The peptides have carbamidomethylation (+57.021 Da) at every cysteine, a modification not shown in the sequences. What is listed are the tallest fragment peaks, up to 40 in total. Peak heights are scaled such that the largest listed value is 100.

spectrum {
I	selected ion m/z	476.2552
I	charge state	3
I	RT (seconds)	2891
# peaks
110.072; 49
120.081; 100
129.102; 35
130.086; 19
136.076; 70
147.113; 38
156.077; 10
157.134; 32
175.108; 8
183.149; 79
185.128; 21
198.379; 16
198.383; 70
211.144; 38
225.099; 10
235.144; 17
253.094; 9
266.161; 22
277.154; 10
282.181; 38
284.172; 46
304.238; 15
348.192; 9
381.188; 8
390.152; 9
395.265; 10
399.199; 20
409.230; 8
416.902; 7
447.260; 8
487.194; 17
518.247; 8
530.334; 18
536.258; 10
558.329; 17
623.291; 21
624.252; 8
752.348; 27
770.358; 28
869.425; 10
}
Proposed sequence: PLALYVFSHN(deam)HK [near certain, 99%]
Modifications: deamidation on N10
Precursor error: +2.3 ppm
Backbone bonds with an ion: 10 of 11
Observed mass: 1425.744 Da
Order not fixed by the main ion series: P1-L2
Fragment matches:
m/z 147.113: y1
m/z 284.172: y2
m/z 399.199: y3
m/z 536.258: y4
m/z 623.291: y5
m/z 770.358: y6
m/z 869.425: y7
m/z 211.144: b2
m/z 282.181: b3
m/z 395.265: b4
m/z 558.329: b5
m/z 129.102: y1-H2O
m/z 130.086: y1-NH3
m/z 266.161: y2-H2O
m/z 381.188: y3-H2O
m/z 518.247: y4-H2O
m/z 752.348: y6-H2O
m/z 183.149: a2
m/z 530.334: a5
m/z 157.134: LA-CO internal
m/z 185.128: LA internal
m/z 225.099: SH internal
m/z 253.094: HN(deam) internal
m/z 277.154: LY internal
m/z 348.192: ALY internal
m/z 390.152: HN(deam)H internal
m/z 447.260: ALYV internal
m/z 487.194: FSHN(deam) internal
m/z 110.072: imm H
m/z 120.081: imm F
m/z 136.076: imm Y

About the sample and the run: The sample was taken from Homo sapiens. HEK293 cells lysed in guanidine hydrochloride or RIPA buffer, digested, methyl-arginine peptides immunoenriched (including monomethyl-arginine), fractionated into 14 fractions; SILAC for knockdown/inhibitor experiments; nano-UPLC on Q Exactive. The sample: strain: HEK293; material: cells; fraction: 05. Enzyme: trypsin. The spectra were recorded with HCD fragmentation.